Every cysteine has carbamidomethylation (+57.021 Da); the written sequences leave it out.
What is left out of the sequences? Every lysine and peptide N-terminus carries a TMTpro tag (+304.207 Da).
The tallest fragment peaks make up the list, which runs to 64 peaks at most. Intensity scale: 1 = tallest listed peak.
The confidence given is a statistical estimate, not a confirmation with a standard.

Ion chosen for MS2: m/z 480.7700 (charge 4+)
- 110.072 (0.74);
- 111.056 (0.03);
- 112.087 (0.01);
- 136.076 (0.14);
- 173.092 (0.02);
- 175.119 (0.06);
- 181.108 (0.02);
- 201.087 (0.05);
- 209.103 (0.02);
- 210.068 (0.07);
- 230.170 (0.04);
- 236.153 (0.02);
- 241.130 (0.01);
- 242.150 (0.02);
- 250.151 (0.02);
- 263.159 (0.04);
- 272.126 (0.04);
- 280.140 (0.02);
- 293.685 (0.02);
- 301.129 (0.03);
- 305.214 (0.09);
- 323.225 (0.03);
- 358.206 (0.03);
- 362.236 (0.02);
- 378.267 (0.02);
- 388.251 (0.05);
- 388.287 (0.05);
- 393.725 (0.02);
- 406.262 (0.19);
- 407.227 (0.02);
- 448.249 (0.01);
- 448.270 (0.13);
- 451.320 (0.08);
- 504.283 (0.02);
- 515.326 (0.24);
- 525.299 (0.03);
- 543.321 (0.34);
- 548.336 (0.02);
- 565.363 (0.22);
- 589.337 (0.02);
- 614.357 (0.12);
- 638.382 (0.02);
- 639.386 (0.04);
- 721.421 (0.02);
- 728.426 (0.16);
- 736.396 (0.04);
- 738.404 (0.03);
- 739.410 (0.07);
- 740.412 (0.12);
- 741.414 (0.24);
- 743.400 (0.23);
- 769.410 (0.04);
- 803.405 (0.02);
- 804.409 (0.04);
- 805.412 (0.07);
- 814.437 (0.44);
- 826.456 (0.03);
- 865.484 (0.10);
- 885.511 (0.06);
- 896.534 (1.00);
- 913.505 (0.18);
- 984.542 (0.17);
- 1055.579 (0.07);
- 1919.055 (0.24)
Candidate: THAEAVAAHYNK - 0.99
Modified residues: only the fixed ones | Bond coverage: 11 of 11 | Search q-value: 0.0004 | Protein: mRNA cap guanine-N(7) methyltransferase (RNMT, A0A9F5MPS1) | Position in protein: 70-81
Peak identities: 110.072 (immonium H) | 814.437 (b5) | 543.321 (b2) | 515.326 (a2) | 743.400 (b4) | 565.363 (y2) | 406.262 (b1) | 913.505 (b6) | 984.542 (b7) | 728.426 (y3) | 136.076 (immonium Y) | 614.357 (b3) | 865.484 (y4) | 305.214 (intact tag) | 451.320 (y1) | 1055.579 (b8) | 885.511 (a6) | 201.087 (int(AE)) | 272.126 (int(AEA)) | 263.159 (b2-H2O^2) | 301.129 (int(HY)) | 548.336 (y2-NH3) | 504.283 (y6^2) | 280.140 (int(AAH)) | 209.103 (int(HA)) | 181.108 (int(HA-CO)) | 242.150 (int(AVA)) | 173.092 (int(AE-CO)) | 589.337 (y8^2) | 378.267 (a1) | 448.249 (b6-H2O^2)

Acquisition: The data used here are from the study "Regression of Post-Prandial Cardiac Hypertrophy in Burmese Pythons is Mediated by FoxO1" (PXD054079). In terms of species, the sample is from Python bivittatus. Sample conditions: material: heart ventricle tissue; mixed: pooled feeding timepoints (TMT multiplex). Proteins were cut into peptides with trypsin. Instrument for these spectra: Q Exactive HF-X. The software merged each recognised isotope cluster into one peak at charge 1.